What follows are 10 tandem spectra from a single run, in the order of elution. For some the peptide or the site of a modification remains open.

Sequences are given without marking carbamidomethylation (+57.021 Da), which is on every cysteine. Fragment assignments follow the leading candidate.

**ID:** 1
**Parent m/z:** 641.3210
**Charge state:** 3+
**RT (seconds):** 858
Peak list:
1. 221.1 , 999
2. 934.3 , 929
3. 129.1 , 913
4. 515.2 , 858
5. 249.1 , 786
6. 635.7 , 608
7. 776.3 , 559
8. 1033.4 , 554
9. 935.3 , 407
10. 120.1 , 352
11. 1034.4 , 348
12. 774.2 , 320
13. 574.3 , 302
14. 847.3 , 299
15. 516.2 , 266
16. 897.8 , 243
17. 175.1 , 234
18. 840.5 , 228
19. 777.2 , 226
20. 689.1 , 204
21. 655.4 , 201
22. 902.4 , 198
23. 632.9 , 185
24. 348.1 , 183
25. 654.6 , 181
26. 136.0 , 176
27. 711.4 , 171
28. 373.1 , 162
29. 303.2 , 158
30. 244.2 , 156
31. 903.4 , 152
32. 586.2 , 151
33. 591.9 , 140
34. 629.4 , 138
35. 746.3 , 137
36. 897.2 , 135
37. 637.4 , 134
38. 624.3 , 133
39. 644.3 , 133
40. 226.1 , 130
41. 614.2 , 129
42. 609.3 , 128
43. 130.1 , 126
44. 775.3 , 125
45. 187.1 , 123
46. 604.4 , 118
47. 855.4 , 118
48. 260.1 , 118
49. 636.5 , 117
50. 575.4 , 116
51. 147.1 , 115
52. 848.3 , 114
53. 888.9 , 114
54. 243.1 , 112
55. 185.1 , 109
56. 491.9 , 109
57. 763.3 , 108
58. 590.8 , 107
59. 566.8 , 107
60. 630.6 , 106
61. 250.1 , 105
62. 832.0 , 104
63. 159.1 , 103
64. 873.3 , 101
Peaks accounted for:
- 175.1: y1 +R
- 515.2: y4 +PNE
- 774.2: y6 +MK
- 902.4: y7 +Q
- 604.4: y10^2+ +GTF
- 711.4: y12^2+ +IT
- 776.3: y13^2+ +E
- 840.5: y14^2+ +E
- 897.8: y15^2+ +N
- 243.1: b2 +KN
- 614.2: b5 +EEI
- 873.3: b8 +TGT
- 226.1: b2-NH3
- 855.4: b8-H2O
- 635.7: parent-H2O^3+
- 120.1: imm. F
- 516.2: y4 M+1
- 775.3: y6 M+1
Candidates, best first:
* KNEEITGTFQMKPNER, probability 0.99

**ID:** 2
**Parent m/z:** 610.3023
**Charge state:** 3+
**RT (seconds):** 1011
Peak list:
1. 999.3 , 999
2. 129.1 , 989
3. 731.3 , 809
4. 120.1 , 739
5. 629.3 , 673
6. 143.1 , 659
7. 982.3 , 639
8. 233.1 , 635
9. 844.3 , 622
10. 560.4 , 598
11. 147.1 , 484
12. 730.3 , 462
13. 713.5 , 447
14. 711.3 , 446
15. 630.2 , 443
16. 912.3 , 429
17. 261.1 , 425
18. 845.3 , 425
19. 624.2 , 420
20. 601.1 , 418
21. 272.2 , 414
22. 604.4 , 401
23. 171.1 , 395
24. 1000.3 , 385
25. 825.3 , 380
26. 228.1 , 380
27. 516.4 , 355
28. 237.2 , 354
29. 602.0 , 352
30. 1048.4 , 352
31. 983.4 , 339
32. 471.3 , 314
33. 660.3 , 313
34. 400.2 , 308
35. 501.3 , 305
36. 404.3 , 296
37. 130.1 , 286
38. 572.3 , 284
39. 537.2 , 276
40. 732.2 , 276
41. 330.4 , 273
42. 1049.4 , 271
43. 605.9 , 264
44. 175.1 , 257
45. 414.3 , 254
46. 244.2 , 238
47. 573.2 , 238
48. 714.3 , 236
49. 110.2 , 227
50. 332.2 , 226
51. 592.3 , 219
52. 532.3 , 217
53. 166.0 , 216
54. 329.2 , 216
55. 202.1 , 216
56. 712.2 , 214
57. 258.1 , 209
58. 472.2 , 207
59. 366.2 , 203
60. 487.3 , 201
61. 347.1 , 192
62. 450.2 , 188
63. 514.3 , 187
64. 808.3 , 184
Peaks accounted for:
- 147.1: y1 +K
- 175.1: y3^2+ +TT
- 450.2: y4 +T
- 537.2: y5 +S
- 624.2: y6 +S
- 711.3: y7 +S
- 825.3: y8 +N
- 912.3: y9 +S
- 999.3: y10 +S
- 261.1: b2 +LF
- 202.1: b4^2+ +AA
- 532.3: b5 +E
- 660.3: b6 +Q
- 731.3: b7 +A
- 366.2: b7^2+
- 808.3: y8-NH3
- 514.3: b5-H2O
- 233.1: a2
- 604.4: parent-H2O^3+
- 120.1: imm. F
- 712.2: y7 M+1
- 732.2: b7 M+1
- 1000.3: y10 M+1
Candidates, best first:
* LFAAEQAVSSNSSSTTTK, probability 0.99

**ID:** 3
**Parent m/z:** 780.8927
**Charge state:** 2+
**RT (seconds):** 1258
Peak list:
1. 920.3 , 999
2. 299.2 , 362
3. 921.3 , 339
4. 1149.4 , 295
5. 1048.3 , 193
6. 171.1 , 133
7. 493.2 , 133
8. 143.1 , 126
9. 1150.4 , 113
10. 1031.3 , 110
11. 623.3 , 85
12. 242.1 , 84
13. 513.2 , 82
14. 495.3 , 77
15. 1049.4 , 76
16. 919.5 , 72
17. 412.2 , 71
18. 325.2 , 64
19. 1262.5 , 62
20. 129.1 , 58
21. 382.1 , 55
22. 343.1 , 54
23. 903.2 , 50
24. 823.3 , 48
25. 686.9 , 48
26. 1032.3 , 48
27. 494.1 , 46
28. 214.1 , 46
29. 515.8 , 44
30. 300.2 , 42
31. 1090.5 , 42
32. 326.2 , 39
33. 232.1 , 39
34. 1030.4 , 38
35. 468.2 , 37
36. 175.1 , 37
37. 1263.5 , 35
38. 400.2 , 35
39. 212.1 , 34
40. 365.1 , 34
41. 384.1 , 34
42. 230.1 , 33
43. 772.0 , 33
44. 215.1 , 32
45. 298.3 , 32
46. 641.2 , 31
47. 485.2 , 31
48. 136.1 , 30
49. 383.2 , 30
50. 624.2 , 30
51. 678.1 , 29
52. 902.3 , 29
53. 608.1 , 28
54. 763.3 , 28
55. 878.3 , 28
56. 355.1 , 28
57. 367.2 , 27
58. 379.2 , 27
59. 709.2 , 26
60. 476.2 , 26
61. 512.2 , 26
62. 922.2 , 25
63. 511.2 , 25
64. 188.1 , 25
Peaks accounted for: -
Candidates, best first: no reliable match

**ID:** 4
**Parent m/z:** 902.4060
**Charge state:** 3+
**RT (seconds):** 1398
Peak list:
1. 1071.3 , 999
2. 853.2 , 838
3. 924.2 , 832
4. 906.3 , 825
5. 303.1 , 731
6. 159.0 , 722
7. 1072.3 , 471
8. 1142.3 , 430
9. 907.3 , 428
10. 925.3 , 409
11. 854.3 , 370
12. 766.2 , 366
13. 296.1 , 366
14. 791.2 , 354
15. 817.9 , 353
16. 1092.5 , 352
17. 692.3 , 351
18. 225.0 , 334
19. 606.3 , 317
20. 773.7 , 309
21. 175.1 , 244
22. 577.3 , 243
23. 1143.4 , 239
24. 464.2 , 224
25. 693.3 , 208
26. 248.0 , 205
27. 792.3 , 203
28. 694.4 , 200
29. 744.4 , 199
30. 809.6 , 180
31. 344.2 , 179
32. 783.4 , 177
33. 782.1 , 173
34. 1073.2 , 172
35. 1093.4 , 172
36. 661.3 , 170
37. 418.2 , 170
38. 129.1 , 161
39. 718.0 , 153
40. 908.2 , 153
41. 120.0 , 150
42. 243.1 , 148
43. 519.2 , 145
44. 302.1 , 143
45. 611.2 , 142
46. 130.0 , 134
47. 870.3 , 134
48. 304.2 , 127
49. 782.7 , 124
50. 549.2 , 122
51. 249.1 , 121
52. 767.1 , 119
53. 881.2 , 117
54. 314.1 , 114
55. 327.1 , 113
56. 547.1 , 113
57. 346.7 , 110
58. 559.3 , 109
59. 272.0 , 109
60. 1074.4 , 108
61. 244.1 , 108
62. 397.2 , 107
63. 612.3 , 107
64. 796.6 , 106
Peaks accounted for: -
Candidates, best first: no confident match

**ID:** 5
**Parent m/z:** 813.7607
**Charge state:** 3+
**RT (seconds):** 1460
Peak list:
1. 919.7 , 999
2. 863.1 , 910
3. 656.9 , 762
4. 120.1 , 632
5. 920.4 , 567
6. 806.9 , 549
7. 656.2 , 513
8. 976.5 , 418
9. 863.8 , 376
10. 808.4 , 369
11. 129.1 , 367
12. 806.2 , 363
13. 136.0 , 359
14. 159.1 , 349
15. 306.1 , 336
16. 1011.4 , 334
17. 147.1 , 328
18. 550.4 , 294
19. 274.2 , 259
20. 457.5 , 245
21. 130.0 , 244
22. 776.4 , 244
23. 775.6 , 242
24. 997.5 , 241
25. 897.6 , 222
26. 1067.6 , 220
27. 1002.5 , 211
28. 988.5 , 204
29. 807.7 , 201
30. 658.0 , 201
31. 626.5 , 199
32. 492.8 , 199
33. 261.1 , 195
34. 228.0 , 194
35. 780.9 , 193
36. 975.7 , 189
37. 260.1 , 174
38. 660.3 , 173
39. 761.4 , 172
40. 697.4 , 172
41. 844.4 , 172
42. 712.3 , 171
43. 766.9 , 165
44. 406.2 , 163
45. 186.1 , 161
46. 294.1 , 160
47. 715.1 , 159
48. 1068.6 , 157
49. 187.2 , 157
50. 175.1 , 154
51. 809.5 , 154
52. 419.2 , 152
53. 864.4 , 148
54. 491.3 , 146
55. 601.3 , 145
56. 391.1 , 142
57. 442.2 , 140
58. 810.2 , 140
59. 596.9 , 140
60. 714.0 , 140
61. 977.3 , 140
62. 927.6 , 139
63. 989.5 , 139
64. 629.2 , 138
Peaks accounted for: -
Candidates, best first: no confident match

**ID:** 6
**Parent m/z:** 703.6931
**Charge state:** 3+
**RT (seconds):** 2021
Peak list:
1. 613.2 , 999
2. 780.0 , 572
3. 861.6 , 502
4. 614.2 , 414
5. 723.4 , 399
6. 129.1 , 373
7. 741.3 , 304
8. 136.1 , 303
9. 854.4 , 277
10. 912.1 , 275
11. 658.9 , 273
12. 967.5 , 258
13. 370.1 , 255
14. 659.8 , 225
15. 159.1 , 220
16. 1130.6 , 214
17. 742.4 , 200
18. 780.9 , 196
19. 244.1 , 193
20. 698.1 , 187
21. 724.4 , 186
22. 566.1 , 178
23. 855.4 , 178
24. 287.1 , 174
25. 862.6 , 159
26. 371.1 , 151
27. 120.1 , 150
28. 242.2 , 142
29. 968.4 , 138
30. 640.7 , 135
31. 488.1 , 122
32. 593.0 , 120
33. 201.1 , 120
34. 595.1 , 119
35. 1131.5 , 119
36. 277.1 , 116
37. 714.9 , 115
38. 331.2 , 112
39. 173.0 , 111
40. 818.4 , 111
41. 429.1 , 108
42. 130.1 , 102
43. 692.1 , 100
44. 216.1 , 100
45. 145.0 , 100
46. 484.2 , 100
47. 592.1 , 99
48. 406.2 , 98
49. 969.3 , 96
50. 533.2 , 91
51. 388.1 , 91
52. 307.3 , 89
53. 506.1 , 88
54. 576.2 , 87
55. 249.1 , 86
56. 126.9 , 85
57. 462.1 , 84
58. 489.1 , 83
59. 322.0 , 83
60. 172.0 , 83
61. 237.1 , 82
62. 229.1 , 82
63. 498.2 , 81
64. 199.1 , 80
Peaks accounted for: -
Candidates, best first: none found

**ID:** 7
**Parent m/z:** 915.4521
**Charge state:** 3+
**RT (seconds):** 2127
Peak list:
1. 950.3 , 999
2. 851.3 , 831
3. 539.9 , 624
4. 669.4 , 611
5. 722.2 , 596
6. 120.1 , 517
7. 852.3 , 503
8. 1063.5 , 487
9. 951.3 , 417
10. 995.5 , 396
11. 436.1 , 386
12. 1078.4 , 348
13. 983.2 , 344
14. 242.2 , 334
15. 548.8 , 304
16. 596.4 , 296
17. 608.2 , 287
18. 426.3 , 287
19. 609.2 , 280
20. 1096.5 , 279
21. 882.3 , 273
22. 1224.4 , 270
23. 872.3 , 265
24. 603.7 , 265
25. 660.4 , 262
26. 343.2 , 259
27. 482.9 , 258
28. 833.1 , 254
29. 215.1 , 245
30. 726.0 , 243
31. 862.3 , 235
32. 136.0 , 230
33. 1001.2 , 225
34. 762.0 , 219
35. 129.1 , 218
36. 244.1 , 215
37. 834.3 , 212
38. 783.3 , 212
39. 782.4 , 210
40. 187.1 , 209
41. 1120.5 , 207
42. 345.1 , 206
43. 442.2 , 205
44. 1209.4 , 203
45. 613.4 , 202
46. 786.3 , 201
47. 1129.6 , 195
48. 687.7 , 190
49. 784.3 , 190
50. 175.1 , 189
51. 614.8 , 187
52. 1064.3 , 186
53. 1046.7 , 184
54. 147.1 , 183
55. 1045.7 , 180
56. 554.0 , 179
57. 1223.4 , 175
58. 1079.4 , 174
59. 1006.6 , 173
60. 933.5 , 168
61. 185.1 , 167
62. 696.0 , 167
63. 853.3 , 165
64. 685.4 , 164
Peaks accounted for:
- 175.1: y1 +R
- 436.1: y3 +FN
- 608.2: y5 +GD
- 722.2: y6 +N
- 851.3: y7 +E
- 426.3: y7^2+
- 950.3: y8 +V
- 1063.5: y9 +L
- 1223.4: y10 +C
- 215.1: b2 +VD
- 882.3: b8
- 995.5: b9 +L
- 1096.5: b10 +T
- 548.8: b10^2+
- 669.4: b12^2+ +IQ
- 726.0: b13^2+ +I
- 1078.4: b10-H2O
- 660.4: b12-H2O^2+
- 187.1: a2
- 783.3: a7
- 120.1: imm. F
- 852.3: y7 M+1
- 951.3: y8 M+1
Candidates, best first:
* VDPFHNTALTIQIACLVENGDFNR, probability 0.99

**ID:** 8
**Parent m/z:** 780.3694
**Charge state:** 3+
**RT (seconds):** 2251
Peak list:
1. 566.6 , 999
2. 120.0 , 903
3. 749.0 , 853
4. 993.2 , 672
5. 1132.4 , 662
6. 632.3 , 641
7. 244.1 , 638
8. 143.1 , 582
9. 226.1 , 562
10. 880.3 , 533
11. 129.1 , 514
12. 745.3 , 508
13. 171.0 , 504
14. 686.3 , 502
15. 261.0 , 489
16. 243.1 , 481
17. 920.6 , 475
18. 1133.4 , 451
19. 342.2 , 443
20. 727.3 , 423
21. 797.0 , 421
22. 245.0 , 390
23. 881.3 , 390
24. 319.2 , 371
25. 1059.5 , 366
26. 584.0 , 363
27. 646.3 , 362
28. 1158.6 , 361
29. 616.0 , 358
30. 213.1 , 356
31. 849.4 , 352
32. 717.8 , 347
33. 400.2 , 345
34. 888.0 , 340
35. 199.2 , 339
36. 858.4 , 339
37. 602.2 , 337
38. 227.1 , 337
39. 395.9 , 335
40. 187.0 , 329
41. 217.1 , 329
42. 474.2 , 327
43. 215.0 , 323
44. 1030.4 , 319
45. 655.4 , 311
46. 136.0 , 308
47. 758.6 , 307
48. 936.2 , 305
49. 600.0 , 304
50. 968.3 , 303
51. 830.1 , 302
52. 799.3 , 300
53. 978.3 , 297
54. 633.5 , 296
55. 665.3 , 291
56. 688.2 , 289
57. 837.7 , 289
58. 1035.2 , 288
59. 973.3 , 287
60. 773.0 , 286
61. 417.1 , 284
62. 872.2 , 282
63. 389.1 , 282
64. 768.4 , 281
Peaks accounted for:
- 920.6: y7
- 1035.2: y8 +D
- 1132.4: y9 +P
- 171.0: b2 +AV
- 417.1: b4 +MD
- 143.1: a2
- 389.1: a4
- 120.0: imm. F
- 1133.4: y9 M+1
Candidates, best first:
* AVMDLANFTPFPDEWTIEDK, probability 0.75
* anything else, probability 0.25

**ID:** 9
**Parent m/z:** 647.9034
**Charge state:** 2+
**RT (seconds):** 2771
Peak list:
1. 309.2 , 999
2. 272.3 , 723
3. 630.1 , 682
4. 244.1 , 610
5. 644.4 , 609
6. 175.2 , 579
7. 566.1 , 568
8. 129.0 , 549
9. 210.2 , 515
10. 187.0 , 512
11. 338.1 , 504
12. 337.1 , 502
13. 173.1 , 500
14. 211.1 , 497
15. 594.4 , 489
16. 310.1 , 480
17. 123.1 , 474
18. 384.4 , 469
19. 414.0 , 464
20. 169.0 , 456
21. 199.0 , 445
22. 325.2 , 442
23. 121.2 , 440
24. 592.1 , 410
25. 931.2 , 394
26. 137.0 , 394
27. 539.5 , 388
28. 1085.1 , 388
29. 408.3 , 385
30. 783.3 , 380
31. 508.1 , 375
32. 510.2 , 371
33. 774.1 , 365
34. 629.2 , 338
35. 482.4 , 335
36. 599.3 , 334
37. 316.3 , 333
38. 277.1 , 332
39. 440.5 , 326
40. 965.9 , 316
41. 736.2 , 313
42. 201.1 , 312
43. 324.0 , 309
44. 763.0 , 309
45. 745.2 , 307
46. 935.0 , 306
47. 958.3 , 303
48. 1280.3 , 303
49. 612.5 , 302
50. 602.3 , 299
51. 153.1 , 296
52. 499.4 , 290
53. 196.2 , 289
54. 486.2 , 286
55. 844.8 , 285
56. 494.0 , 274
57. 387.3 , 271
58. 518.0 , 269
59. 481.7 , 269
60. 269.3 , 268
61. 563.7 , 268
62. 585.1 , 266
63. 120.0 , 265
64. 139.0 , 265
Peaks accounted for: -
Candidates, best first: no confident match

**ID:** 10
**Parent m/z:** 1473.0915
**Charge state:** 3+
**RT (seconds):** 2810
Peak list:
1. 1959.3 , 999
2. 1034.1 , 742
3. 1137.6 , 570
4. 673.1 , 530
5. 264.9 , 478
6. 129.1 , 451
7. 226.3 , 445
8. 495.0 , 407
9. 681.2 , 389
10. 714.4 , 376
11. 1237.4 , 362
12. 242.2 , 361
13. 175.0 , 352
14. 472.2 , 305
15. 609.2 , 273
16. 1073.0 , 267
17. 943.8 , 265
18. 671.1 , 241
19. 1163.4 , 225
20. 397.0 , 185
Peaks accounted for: -
Candidates, best first: unidentified

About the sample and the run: Organisms in this study: Drosophila melanogaster and Homo sapiens. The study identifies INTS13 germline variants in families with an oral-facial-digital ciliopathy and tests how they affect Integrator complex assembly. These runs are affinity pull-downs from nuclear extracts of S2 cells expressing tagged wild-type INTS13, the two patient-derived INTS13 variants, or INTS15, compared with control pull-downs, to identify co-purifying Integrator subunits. Nuclear extracts, anti-FLAG agarose immunoprecipitation, S-Trap digestion with trypsin; nanoLC-MS/MS on C18 PepMap column, Orbitrap Fusion, positive mode top-speed DDA with ion-trap CID MS/MS, label free. The sample: strain: S2. The digest was prepared with trypsin. Acquisition was done on Orbitrap Fusion. Fragment tolerance: 0.5 m/z.